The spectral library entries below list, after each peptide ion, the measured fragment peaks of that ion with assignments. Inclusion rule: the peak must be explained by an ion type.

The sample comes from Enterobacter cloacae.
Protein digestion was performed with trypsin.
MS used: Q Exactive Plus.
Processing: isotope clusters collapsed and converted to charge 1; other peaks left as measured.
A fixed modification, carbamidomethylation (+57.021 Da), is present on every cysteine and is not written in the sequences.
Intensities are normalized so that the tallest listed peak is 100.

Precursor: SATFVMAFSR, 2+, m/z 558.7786
-----
120.081 [77] Imm-F
131.082 [24] a2
159.077 [26] b2
175.120 [28] y1
242.114 [21] b3-H2O
260.125 [20] b3
480.258 [25] y4
611.298 [100] y5
710.367 [88] y6
857.436 [46] y7
958.483 [25] y8
-----
Assignment confidence: 0.99

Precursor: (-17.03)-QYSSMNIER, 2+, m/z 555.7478
-----
84.045 [13] a1
86.097 [100] Imm-L/I
101.072 [6] Imm-Q
102.056 [5] Imm-E
104.054 [9] Imm-M
136.076 [35] Imm-Y
175.119 [22] y1
247.109 [10] a2
275.103 [5] b2
304.162 [10] y2
366.178 [6] y6-H2O++
417.246 [8] y3
431.158 [7] b4-H2O
531.289 [25] y4
662.332 [16] y5
749.362 [12] y6
836.393 [4] y7
-----
Assignment confidence: 0.99

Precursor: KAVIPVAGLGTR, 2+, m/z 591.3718
-----
84.081 [25] Imm-K-NH3
86.097 [10] Imm-L/I
101.108 [3] a1
175.119 [3] y1
182.129 [2] b2-H2O
183.113 [2] b2-NH3
200.140 [3] b2
281.197 [4] b3-H2O
282.180 [3] b3-NH3
299.208 [8] b3
384.297 [11] a4
394.282 [2] b4-H2O
395.262 [2] b4-NH3
412.292 [21] b4
574.332 [3] y6
673.399 [2] y7
753.427 [2] y8-NH3
770.452 [100] y8
883.536 [15] y9
982.604 [13] y10
1053.644 [10] y11
1181.743 [14] prec
-----
Assignment confidence: 0.99